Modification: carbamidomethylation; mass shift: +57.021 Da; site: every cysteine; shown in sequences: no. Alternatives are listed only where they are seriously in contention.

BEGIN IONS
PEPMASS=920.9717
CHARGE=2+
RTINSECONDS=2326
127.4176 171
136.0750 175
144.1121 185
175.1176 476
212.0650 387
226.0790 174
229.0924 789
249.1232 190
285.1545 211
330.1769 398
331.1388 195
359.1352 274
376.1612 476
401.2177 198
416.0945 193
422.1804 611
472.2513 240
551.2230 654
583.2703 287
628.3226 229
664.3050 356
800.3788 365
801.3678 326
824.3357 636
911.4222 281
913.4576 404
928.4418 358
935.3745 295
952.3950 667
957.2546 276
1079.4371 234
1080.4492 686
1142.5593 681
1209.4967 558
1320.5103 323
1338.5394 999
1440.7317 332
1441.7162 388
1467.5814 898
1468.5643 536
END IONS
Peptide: TGK[+43.0058]AAQVTIQSSGTFSSK
Assignment confidence: weak, 40%
Precursor neutral mass: 1839.929 Da
Annotation: 800.3788 is y8, 928.4418 is y9 +Q, 1142.5593 is y11 +TI, 1440.7317 is y14 +AQV, 330.1769 is b3 +TGK[+43.0058], 401.2177 is b4 +A, 472.2513 is b5 +A, 628.3226 is b13-NH3(2+)

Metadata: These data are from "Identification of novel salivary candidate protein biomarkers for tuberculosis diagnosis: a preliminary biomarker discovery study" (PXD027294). The sample derives from Homo sapiens. Digest: trypsin. MS2 spectra: HCD, acquired on Q Exactive.